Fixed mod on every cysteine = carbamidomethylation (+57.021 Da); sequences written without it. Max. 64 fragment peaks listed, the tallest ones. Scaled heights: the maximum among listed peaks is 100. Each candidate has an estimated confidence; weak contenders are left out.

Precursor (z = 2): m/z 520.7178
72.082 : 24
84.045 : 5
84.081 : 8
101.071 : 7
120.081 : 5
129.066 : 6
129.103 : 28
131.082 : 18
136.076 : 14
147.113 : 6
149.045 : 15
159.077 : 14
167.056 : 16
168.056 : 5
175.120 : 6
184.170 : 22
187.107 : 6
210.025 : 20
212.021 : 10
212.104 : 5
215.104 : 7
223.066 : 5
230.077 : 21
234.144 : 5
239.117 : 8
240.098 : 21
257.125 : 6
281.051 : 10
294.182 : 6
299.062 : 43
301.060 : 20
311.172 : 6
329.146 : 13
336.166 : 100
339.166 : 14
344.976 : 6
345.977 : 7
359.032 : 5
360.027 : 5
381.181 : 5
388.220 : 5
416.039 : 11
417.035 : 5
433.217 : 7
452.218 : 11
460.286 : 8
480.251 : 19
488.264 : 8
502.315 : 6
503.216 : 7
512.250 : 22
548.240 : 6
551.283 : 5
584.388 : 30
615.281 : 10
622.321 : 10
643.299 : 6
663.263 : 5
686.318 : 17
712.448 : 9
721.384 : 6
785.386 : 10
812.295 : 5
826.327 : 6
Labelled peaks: {"175.120": "y1", "433.217": "y5", "548.240": "y6", "663.263": "y7", "826.327": "y8", "215.104": "b2", "187.107": "a2", "72.082": "immonium V", "136.076": "immonium Y"}
Call: VDYDDGGSGR - fairly high
Chemical formula: C41H61N13O19
Error: +0.4 ppm
Intensity explained: 10%
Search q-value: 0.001
Order not shown by the fragments: V1-D2, G6-G9
Probably co-isolated: QQVAYAM[+15.9949]SK [z=2] - y1 147.113, y2 234.144, b2 257.125, y3 381.181, y4 452.218, y5 615.281, y6 686.318, y7 785.386

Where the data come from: The sample derives from Ectocarpus siliculosus. The sample: strain: Ec32; material: histones from isolated nuclei; extract: acid-extracted histones, SDS-PAGE gel band, protease digest. Protein digestion was performed with trypsin. The spectra come from Q Exactive HF-X, and fragmentation was by HCD.